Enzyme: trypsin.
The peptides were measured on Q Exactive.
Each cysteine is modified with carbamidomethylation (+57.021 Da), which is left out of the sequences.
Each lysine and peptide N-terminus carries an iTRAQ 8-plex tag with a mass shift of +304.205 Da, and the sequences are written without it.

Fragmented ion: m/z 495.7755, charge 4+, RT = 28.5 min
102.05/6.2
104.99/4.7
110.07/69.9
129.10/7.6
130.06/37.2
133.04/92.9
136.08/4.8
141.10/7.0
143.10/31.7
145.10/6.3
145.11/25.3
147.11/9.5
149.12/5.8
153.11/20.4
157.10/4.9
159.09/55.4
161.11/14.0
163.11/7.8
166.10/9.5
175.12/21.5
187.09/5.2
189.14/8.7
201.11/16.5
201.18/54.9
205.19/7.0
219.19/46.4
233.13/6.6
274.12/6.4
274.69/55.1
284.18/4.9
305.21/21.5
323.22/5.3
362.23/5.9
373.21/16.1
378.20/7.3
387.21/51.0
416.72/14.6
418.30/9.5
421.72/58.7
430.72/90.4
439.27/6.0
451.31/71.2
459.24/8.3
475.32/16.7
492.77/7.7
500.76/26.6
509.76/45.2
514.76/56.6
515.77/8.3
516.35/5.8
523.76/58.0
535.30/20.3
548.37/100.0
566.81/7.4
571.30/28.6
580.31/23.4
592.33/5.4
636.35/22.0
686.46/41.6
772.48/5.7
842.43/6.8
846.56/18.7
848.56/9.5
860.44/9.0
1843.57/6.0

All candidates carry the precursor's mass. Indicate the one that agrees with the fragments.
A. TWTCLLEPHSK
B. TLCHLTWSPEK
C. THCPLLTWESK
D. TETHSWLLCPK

Selected: D, TETHSWLLCPK.

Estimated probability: 0.99
Fragment matches: 451.31 is y1, 548.37 is y2, 274.69 is y2++, 535.30 is b2, 636.35 is b3, 387.21 is b4++, 860.44 is b5, 430.72 is b5++, 523.76 is b6++, 580.31 is b7++, 378.20 is b4-H2O++, 842.43 is b5-H2O, 421.72 is b5-H2O++, 514.76 is b6-H2O++, 571.30 is b7-H2O++, 274.12 is int. SW, 102.05 is immonium E, 110.07 is immonium H, 133.04 is immonium C(cam), 159.09 is immonium W, 305.21 is whole tag